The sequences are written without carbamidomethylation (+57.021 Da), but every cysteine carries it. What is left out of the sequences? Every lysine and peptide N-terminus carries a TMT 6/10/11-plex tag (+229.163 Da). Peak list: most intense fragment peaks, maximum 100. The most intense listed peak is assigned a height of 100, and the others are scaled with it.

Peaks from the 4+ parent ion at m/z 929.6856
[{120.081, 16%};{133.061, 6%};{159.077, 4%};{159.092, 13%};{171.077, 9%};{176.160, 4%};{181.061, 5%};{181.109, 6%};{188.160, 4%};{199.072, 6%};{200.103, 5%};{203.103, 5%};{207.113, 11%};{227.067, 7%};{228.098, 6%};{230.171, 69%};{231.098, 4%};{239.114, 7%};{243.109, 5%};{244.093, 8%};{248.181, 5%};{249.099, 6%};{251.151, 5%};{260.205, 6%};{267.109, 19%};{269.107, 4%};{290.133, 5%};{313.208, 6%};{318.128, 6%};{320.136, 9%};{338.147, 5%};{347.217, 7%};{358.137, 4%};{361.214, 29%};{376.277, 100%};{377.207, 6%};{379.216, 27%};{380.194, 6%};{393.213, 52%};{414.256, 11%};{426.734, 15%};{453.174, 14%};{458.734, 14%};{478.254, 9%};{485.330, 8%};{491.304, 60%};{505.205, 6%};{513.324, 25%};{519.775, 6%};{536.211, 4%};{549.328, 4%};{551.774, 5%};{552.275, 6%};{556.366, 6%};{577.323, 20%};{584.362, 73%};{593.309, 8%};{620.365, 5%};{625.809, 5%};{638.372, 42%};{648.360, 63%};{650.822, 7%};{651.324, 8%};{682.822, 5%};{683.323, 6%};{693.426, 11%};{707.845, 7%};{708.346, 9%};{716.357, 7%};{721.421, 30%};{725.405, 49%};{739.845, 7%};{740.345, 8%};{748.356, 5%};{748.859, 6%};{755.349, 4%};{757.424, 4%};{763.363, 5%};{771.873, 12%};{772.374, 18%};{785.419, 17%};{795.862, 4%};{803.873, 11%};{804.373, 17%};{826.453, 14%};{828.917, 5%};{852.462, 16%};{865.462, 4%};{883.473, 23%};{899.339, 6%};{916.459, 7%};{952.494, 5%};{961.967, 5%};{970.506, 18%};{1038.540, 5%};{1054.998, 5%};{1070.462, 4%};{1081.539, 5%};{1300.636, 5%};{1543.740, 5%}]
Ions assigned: 376.28 y1, 584.36 b4-CH4SO, 230.17 intact tag, 648.36 b4, 491.30 y2, 393.21 b5++, 725.41 y4, 638.37 y3, 721.42 b5-CH4SO, 513.32 b3-CH4SO, 883.47 y6, 577.32 b3, 267.11 int. HE, 970.51 y7, 785.42 b5, 804.37 b11++ isotope, 120.08 immonium F, 852.46 b6-CH4SO, 826.45 y5, 453.17 int. HEAD, 458.73 b6++, 159.09 immonium W, 803.87 b11++, 414.26 b2-CH4SO, 478.25 b2, 320.14 int. HEA-H2O, 740.35 b10++ isotope, 244.09 int. DQ, 239.11 int. HE-CO, 916.46 b6, 739.85 b10++, 249.10 int. HE-H2O, 552.28 b7++ isotope, 318.13 int. MW, 505.21 int. FDNQ, 683.32 b9++ isotope, 377.21 b1, 380.19 int. IHE, 338.15 int. HEA, 290.13 int. MW-CO, 251.15 int. IH, 203.10 int. TT, 1300.64 b9-CH4SO, 243.11 int. NQ, 620.37 y3-H2O, 682.82 b9++, 551.77 b7++, 1038.54 b7-CH4SO, 1081.54 y8-NH3, 952.49 y7-H2O, 757.42 a5, 549.33 a3, 358.14 int. DNQ, 865.46 y6-H2O, 159.08 int. GT, 269.11 int. HM, 231.10 int. TE
Hits:
- M(+15.99)TVAHMWFDNQIHEADTTEDQSGTSFDK (99%)
PTMs: oxidation on M1; Precursor mass error: +4.3 ppm; Cleavages seen: 17 of 27; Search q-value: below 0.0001; From protein: Sodium/potassium-transporting ATPase subunit alpha-3 (Atp1a3, Q6PIC6); Position in protein: 376-403; Organism: Mus musculus

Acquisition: Organism(s): Mus musculus. Sample conditions: material: spinal cord, Triton X-100 insoluble fraction; extract: 0.5% Triton X-100 insoluble fraction. Protein cleavage by trypsin. MS instrument: Orbitrap Fusion Lumos.